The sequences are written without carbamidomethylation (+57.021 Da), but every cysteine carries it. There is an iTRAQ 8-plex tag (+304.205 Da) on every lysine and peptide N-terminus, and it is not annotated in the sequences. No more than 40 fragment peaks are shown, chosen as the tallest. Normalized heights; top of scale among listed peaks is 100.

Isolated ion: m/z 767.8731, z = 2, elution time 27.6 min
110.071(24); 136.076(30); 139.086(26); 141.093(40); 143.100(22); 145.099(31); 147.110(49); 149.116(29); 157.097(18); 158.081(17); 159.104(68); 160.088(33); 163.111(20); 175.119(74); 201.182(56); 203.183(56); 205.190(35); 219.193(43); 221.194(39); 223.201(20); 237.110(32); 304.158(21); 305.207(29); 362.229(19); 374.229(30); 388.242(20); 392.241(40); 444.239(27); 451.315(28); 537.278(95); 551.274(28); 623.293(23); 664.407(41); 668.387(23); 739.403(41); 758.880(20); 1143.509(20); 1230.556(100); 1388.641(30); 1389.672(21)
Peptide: SFTENDAGYAR, about even, 55% / none of these, about even, 45%
Interpreted peaks: 537.278 (y5), 175.119 (y1), 392.241 (b1), 136.076 (imm(Y)), 758.880 (p-H2O++), 1143.509 (y10)

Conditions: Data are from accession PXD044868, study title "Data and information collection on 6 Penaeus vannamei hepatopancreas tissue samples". The origin of the sample is Penaeus vannamei. Sample details: material: hepatopancreas; treatment: white spot syndrome virus infection; time: 12 h post infection. Proteolysis: trypsin. The instrument in this experiment was Q Exactive HF.